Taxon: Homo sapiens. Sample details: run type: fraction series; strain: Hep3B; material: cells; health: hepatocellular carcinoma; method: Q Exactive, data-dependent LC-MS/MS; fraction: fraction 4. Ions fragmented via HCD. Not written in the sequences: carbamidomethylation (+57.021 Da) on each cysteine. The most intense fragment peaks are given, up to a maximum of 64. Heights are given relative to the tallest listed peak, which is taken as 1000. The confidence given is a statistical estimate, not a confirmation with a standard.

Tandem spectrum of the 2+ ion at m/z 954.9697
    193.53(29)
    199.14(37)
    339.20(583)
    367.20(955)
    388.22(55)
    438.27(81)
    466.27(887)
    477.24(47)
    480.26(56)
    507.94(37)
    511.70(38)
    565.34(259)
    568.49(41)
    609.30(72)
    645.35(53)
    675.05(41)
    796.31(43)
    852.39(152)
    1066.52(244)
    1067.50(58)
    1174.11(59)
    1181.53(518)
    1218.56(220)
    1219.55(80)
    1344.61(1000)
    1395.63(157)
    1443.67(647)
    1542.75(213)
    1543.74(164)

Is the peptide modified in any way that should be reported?
Yes. Present: cyclisation to pyroglutamate on the N-terminus.

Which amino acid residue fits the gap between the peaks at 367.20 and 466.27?
A difference of 99.07 is observed; it matches valine (V), residue mass 99.07.

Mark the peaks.
480.26 -> y4; 609.30 -> y5 +E; 852.39 -> y7 +NE; 1066.52 -> y9 +IT; 1181.53 -> y10 +D; 1344.61 -> y11 +Y; 1443.67 -> y12 +V; 1542.75 -> y13 +V; 367.20 -> b4; 466.27 -> b5 +V; 565.34 -> b6 +V; 339.20 -> a4; 438.27 -> a5; 199.14 -> int. VV; 477.24 -> int. VVYD

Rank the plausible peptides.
{"(pyro)-QAAIVVYDITNEESFAR": "99%"}

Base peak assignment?
m/z 1344.61 represents y11, namely the last 11 residues (YDITNEESFAR), charge 1+.

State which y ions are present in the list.
y4, y5, y7, y9, y10, y11, y12 and y13.

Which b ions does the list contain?
b4, b5 and b6.

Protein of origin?
Ras-related protein Rab-5A (RAB5A, P20339), residues 94 to 110.